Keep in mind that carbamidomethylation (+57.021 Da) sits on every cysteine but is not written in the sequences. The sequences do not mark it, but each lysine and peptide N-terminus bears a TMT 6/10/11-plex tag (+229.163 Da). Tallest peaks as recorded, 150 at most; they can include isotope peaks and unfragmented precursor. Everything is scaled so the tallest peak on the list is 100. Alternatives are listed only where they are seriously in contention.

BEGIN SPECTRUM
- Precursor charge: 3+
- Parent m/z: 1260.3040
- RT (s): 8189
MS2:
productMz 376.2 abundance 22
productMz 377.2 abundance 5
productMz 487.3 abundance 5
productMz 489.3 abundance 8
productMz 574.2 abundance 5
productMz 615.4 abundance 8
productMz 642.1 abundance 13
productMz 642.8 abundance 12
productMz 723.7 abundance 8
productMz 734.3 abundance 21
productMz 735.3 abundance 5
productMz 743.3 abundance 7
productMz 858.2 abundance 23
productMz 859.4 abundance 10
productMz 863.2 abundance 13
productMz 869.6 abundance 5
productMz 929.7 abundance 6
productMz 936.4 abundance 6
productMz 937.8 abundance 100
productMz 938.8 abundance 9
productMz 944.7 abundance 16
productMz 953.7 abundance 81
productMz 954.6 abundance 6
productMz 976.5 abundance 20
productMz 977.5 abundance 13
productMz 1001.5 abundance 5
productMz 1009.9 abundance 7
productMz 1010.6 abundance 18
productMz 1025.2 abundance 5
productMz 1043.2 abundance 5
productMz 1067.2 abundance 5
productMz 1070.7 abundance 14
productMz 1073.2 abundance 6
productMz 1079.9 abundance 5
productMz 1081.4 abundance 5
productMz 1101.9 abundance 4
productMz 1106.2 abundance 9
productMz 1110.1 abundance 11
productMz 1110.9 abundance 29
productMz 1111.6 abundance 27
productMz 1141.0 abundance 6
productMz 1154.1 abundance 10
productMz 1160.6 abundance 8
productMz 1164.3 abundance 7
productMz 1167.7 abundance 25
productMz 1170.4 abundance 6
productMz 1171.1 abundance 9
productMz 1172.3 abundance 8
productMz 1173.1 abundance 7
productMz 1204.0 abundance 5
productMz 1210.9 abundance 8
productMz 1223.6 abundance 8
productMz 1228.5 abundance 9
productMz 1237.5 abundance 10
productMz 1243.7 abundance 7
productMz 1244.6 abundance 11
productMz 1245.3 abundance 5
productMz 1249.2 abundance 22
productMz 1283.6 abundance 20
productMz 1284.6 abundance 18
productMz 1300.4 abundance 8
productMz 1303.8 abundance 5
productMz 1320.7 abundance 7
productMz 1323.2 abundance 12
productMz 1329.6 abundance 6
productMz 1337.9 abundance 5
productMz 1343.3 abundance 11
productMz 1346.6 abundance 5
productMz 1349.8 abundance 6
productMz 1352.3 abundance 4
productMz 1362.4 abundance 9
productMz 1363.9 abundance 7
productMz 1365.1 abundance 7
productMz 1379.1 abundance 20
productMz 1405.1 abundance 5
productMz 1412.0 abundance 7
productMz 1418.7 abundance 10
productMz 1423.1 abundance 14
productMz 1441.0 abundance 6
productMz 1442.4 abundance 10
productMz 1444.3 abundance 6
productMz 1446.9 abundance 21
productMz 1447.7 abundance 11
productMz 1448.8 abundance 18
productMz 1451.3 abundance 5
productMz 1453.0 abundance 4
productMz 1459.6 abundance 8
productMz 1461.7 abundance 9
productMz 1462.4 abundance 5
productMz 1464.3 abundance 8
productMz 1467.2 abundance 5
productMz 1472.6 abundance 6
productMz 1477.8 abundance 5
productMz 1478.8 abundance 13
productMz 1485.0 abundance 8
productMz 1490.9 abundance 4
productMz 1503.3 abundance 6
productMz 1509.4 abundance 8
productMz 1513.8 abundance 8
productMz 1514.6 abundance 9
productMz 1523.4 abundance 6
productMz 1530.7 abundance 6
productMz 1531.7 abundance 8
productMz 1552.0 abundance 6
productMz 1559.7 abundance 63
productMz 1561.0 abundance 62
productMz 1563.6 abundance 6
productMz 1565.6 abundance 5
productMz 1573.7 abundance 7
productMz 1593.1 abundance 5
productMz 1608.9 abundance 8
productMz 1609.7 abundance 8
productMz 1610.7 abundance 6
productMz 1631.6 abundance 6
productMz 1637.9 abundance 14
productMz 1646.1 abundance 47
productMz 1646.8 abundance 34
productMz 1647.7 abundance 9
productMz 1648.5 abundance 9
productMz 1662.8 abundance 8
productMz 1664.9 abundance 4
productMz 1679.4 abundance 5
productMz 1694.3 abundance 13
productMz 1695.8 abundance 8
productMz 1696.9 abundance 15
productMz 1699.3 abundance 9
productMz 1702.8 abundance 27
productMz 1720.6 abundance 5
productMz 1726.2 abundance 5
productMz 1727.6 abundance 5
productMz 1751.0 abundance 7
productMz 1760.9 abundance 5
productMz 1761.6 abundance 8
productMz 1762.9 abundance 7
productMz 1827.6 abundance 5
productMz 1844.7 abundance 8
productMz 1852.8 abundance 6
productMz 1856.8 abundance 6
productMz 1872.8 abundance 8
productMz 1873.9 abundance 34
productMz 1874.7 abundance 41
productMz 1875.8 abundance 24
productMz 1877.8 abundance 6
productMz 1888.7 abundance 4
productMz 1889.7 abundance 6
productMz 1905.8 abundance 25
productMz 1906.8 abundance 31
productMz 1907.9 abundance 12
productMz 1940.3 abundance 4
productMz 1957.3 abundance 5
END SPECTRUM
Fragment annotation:
- y1, 376.2
- y1 M+1, 377.2
- y2, 489.3
- b3, 615.4
- y4, 734.3
- y4 M+1, 735.3
- b4, 743.3
- b14++, 937.8
- y14++, 953.7
- y6, 976.5
- y6 M+1, 977.5
- y17++, 1110.9
- b9, 1283.6
- b9 M+1, 1284.6
- y21++, 1362.4
- a10, 1418.7
- y10-H2O, 1459.6
- y23++, 1461.7
- y10, 1477.8
- a11, 1531.7
- b11, 1559.7
- y11, 1608.9
- y11 M+1, 1609.7
- b26++, 1646.1
- b12, 1646.8
- b12 M+1, 1647.7
- y12, 1695.8
- b13, 1760.9
- b14, 1873.9
- b14 M+1, 1874.7
- y14, 1905.8
- y14 M+1, 1906.8
Sequence: QQEQDPTNLYISNLPLSMDEQELENMLK [possible, 50%]; alternatively QQEQDPTNLYISNLPISMDEQELENMLK [possible, 50%]

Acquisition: Organism(s): Mus musculus. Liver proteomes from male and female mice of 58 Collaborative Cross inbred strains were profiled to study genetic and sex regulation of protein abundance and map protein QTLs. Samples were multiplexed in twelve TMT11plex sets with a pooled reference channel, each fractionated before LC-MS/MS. Liver lysed in urea/EPPS, reduced, alkylated, Lys-C/trypsin digested, TMT11plex labelled with pooled reference channel, basic pH reversed-phase fractionation (12 of 24 fractions), nanoLC on Accucore C18, Orbitrap Fusion Lumos SPS-MS3. The sample: material: liver; strain: Collaborative Cross inbred strains (mixed); mixed: 10 Collaborative Cross mice of both sexes plus pooled reference channel. Proteolysis was carried out with trypsin. Measured on Orbitrap Fusion Lumos (CID). MS2 resolution: low (0.5 m/z tolerance).